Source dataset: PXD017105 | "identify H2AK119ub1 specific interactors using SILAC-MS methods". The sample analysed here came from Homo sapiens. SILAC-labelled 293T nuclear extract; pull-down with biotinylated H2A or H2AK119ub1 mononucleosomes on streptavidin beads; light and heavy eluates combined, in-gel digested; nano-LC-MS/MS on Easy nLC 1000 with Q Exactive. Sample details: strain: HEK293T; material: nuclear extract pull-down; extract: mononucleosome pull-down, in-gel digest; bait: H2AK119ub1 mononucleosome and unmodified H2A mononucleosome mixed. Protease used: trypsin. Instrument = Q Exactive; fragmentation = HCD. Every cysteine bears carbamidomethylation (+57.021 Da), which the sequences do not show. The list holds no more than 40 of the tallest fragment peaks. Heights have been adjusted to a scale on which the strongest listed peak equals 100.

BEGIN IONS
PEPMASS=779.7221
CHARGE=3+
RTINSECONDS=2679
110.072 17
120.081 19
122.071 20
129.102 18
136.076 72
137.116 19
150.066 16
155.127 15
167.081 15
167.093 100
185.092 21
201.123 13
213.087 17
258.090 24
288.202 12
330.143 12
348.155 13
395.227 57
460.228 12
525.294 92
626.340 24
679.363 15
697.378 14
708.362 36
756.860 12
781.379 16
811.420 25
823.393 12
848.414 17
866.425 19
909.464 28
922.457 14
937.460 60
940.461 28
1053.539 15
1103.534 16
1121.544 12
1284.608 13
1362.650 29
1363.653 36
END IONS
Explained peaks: 136.076 -> imm(Y) | 137.116 -> y1-H2O | 155.127 -> y1 | 167.081 -> PS-H2O internal | 185.092 -> PS internal | 213.087 -> DP internal | 258.090 -> PC internal | 330.143 -> PSY-H2O internal | 348.155 -> PSY internal | 395.227 -> b3 | 460.228 -> b9-H2O(2+) | 525.294 -> y4 | 626.340 -> y5 | 679.363 -> y6-H2O | 697.378 -> y6 | 811.420 -> y7 | 848.414 -> b8-H2O | 866.425 -> b8 | 909.464 -> a9 | 922.457 -> y8-H2O | 937.460 -> b9 | 940.461 -> y8 | 1053.539 -> y9 | 1103.534 -> b11-H2O | 1121.544 -> b11 | 1284.608 -> b12
Candidates, best first:
  R[Label:13C(6)15N(4)]LDPSEGTAPSYLENATPCIK[Label:13C(6)15N(2)] (0.99)
Modified residues: a heavy SILAC label on R1 and a heavy SILAC label on K21; Chemical formula: C87[13C]12H159N21[15N]6O35S; Monoisotopic mass: 2336.1437 Da; Precursor mass error: +0.3 ppm; Share of listed intensity explained: 65%; Bond coverage: 11 of 20; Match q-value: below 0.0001; Measured neutral mass: 2336.144 Da